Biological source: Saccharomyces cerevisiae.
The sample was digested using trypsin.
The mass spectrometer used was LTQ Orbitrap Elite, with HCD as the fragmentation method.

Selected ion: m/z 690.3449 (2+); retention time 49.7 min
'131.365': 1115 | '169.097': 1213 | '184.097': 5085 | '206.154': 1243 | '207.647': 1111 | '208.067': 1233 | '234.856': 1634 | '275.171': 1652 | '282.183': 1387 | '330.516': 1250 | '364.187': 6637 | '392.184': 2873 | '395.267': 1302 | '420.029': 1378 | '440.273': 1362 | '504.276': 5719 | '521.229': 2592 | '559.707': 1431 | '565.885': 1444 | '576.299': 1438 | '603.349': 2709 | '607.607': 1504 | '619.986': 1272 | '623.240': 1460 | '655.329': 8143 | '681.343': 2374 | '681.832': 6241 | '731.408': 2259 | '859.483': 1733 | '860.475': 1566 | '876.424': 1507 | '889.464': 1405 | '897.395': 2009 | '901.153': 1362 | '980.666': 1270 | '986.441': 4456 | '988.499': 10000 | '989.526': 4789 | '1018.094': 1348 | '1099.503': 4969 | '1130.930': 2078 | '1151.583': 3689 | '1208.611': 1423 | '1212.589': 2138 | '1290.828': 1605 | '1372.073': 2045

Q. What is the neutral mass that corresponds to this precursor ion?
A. M = (m/z − 1.00728) × 2 = 1378.675 Da.

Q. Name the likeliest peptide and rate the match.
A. K[Succinyl]YEQQVTQQK (very high)

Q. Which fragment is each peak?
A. 275.171 (y2), 364.187 (a2), 392.184 (b2), 504.276 (y4), 521.229 (b3), 576.299 (y9^2), 603.349 (y5), 681.343 (precursor-H2O^2), 681.832 (precursor-NH3^2), 731.408 (y6), 859.483 (y7), 876.424 (b6), 988.499 (y8), 1151.583 (y9)

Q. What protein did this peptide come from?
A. Cytochrome c oxidase assembly protein COX14 (COX14, P39103), residues 43 to 52.